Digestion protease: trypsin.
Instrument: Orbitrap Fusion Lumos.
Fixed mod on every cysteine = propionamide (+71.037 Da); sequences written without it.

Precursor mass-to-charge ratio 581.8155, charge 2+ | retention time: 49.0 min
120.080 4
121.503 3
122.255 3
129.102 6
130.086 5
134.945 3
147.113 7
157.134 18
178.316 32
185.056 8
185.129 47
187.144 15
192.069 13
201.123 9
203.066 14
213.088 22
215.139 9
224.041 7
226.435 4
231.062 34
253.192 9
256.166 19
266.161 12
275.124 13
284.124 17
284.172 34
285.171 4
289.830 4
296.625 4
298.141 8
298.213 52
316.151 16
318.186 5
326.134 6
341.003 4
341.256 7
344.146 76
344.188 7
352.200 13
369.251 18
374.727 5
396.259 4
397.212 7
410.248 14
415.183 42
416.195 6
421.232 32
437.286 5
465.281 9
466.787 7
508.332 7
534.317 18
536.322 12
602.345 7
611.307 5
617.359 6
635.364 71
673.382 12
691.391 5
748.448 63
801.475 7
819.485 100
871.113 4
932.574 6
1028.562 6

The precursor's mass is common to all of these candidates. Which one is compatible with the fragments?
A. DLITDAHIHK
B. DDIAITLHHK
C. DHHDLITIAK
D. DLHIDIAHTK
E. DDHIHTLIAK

DDIAITLHHK, listed as B.

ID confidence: confident
Annotated peaks:
129.102,y1-H2O+
130.086,y1-NH3+
147.113,y1+
157.134,internal-IA-CO
185.129,internal-IA
187.144,internal-IT-CO
203.066,a2+
215.139,internal-IT
231.062,b2+
266.161,y2-H2O+
275.124,internal-HH
284.172,y2+
298.213,internal-IAI
316.151,a3+
318.186,y5++
326.134,b3-H2O+
344.146,b3+
352.200,internal-TLH
374.727,y6++
410.248,y7++
415.183,b4+
421.232,y3+
465.281,internal-ITLH
466.787,y8++
534.317,y4+
611.307,b6-H2O+
617.359,y5-H2O+
635.364,y5+
748.448,y6+
801.475,y7-H2O+
819.485,y7+
932.574,y8+